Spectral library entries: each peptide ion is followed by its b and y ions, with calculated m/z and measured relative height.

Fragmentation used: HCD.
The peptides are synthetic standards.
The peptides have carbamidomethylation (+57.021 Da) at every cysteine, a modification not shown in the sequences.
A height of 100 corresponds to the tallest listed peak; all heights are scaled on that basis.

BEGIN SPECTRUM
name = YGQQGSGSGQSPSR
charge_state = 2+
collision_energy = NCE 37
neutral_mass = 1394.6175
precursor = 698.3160
MZ	int [%]	ion
175.119	9	y1
221.092	15	b2
262.151	3	y2
349.151	26	b3
359.204	32	y3
446.236	25	y4
477.209	4	b4
574.294	6	y5
631.316	24	y6
718.348	17	y7
775.369	41	y8
862.401	34	y9
919.423	100	y10
1047.481	38	y11
1175.540	1	y12
1232.561	4	y13
END SPECTRUM

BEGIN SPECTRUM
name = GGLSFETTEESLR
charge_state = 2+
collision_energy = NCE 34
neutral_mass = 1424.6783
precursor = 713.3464
MZ	int [%]	ion
115.050	3	b2
175.119	36	y1
228.134	31	b3
288.203	8	y2
315.166	22	b4
375.235	22	y3
462.235	3	b5
504.278	29	y4
591.277	2	b6
633.320	23	y5
734.368	45	y6
835.416	100	y7
964.458	97	y8
1111.527	63	y9
1198.559	46	y10
END SPECTRUM

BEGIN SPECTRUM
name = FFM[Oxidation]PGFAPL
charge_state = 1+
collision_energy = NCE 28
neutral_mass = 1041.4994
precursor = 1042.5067
MZ	int [%]	ion
229.155	18	y2
295.144	7	b2
300.192	7	y3
442.180	38	b3
539.232	2	b4
596.254	13	b5
601.334	100	y6
743.322	25	b6
748.370	5	y7
814.359	62	b7
END SPECTRUM

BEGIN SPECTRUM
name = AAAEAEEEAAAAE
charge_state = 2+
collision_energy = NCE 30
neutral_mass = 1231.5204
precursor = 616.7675
MZ	int [%]	ion
143.081	25	b2
148.060	100	y1
214.119	16	b3
219.098	96	y2
290.135	12	y3
343.161	17	b4
361.172	6	y4
414.198	13	b5
432.209	2	y5
543.241	18	b6
561.251	2	y6
672.284	21	b7
801.326	38	b8
872.363	58	b9
943.400	43	b10
1014.437	13	b11
END SPECTRUM

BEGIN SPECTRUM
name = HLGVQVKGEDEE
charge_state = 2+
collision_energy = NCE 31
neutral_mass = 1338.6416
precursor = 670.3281
MZ	int [%]	ion
148.060	6	y1
251.150	100	b2
277.103	3	y2
308.172	9	b3
392.130	4	y3
407.240	17	b4
410.245	3	b8²⁺
474.767	14	b9²⁺
532.280	24	b10²⁺
535.299	14	b5
578.194	4	y5
596.801	17	b11²⁺
601.799	3	y11²⁺
634.367	27	b6
706.289	25	y6
762.462	15	b7
805.357	13	y7
933.416	9	y8
948.526	6	b9
1032.484	4	y9
1063.553	5	b10
1089.506	63	y10
1192.596	2	b11
1202.590	20	y11
END SPECTRUM

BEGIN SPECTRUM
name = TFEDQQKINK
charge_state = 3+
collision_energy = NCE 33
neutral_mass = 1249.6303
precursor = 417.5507
MZ	int [%]	ion
147.113	100	y1
249.123	64	b2
261.156	69	y2
374.240	36	y3
437.243	18	y7²⁺
501.764	27	y8²⁺
502.335	30	y4
575.299	7	y9²⁺
630.393	20	y5
873.479	27	y7
END SPECTRUM

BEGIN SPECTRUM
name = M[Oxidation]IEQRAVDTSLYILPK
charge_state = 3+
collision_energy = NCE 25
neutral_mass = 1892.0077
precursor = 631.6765
MZ	int [%]	ion
244.166	38	y2
261.127	17	b2
357.250	4	y3
373.187	29	b6²⁺
422.721	12	b7²⁺
480.234	17	b8²⁺
530.758	12	b9²⁺
574.274	4	b10²⁺
610.350	100	y11²⁺
630.816	8	b11²⁺
633.397	42	y5
688.401	4	y12²⁺
712.348	17	b12²⁺
745.366	12	b6
746.481	21	y6
752.430	17	y13²⁺
768.890	8	b13²⁺
816.951	88	y14²⁺
833.513	17	y7
844.435	8	b7
873.493	12	y15²⁺
934.561	17	y8
1049.588	38	y9
END SPECTRUM

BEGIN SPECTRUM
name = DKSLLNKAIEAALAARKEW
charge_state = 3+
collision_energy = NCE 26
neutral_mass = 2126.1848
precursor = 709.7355
MZ	int [%]	ion
205.097	76	y1
244.129	25	b2
331.161	10	b3
334.140	6	y2
380.709	4	y6²⁺
435.756	4	b8²⁺
437.251	15	y7²⁺
444.245	7	b4
472.769	5	y8²⁺
508.288	12	y9²⁺
556.819	7	b10²⁺
557.329	10	b5
572.809	7	y10²⁺
592.338	16	b11²⁺
618.336	6	y4
627.856	35	b12²⁺
629.351	15	y11²⁺
664.870	11	y12²⁺
684.398	15	b13²⁺
689.373	23	y5
719.917	13	b14²⁺
728.917	10	y13²⁺
760.410	43	y6
785.939	31	y14²⁺
799.467	4	b7
842.481	34	y15²⁺
870.504	6	b8
873.494	24	y7
897.533	18	b17²⁺
899.023	25	y16²⁺
942.539	100	y17²⁺
944.531	16	y8
962.055	14	b18²⁺
1015.568	10	y9
1144.611	6	y10
END SPECTRUM

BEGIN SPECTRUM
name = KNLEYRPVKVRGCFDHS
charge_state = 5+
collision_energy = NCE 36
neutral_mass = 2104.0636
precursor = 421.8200
MZ	int [%]	ion
106.050	67	y1
243.109	50	y2
243.145	33	b2
356.229	33	b3
358.136	17	y3
402.722	33	b6²⁺
439.682	33	y7²⁺
489.217	100	y8²⁺
540.940	83	y13³⁺
553.264	33	y9²⁺
583.955	50	y14³⁺
END SPECTRUM